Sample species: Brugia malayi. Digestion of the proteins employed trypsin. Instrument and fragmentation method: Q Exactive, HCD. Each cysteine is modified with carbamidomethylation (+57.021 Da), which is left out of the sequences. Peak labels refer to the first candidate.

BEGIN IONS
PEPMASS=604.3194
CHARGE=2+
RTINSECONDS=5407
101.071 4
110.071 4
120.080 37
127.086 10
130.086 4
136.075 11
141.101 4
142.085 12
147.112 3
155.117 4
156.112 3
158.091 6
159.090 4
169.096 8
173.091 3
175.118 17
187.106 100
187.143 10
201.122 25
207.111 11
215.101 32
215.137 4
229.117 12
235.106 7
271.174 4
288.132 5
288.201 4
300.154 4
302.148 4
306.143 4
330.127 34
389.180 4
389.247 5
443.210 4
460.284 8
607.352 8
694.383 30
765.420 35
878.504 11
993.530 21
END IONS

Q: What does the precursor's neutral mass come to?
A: 1206.624 Da, from (m/z − 1.00728) × 2.

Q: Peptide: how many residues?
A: A total of 11 residues.

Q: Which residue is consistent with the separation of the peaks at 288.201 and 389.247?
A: A difference of 101.046 is observed; it matches threonine (T), residue mass 101.048.

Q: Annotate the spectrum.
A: y1 at 175.118, y2 at 288.201, y3 at 389.247, y4 at 460.284, y5 at 607.352, y6 at 694.383, y7 at 765.420, y8 at 878.504, y9 at 993.530, b2 at 215.101, b3 at 330.127, b4 at 443.210, y1-NH3 at 158.091, y2-NH3 at 271.174, a2 at 187.106, int(AT) at 173.091, int(TI-CO) at 187.143, int(DL-CO) at 201.122, int(SF-CO) at 207.111, int(TI) at 215.137, int(DL) at 229.117, int(SF) at 235.106, int(ASF-H2O) at 288.132, int(DLA) at 300.154, int(ASF) at 306.143, imm(F) at 120.080

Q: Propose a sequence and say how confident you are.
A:
1. DVDLASFATIR	near certain

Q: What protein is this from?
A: Bm9116 (bma-dhs-22, A0A0J9XP35), residues 102 to 112.

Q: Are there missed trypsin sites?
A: Missed sites: 0.

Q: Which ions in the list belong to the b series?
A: b2, b3 and b4.

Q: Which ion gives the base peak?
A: Peak at m/z 187.106, assigned a2: the first 2 residues (DV), charge 1+, minus CO.